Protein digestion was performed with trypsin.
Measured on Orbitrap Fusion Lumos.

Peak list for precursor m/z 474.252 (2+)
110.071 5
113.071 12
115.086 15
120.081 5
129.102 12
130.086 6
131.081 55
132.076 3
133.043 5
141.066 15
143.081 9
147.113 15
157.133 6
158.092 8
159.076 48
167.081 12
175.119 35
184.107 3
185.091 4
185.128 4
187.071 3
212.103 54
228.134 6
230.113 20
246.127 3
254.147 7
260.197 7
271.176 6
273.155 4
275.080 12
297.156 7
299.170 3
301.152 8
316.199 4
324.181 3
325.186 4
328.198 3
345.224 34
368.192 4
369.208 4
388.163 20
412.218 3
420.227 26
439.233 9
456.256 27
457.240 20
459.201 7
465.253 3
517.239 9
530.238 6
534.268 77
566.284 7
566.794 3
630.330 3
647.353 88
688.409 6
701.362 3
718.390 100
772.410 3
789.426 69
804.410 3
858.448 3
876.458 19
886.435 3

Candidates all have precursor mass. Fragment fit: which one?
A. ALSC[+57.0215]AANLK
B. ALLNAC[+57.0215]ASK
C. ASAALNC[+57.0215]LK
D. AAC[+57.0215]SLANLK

Answer: C
Matched b and y ions by option: 4 for A, 3 for B, 12 for C and 4 for D.

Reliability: very strong
Fragment ions: 115.086 is internal AA-CO | 129.102 is y1-H2O | 130.086 is y1-NH3 | 131.081 is a2 | 133.043 is immonium C(cam) | 141.066 is b2-H2O | 143.081 is internal AA | 147.113 is y1 | 157.133 is internal AL-CO | 159.076 is b2 | 185.128 is internal AL | 212.103 is b3-H2O | 228.134 is internal LN | 230.113 is b3 | 260.197 is y2 | 273.155 is a4 | 275.080 is internal NC[+57.0215] | 299.170 is internal ALN | 301.152 is b4 | 324.181 is y5^2 | 388.163 is internal LNC[+57.0215] | 420.227 is y3 | 459.201 is internal ALNC[+57.0215] | 517.239 is y4-NH3 | 534.268 is y4 | 630.330 is y5-NH3 | 647.353 is y5 | 701.362 is y6-NH3 | 718.390 is y6 | 789.426 is y7 | 858.448 is y8-H2O | 876.458 is y8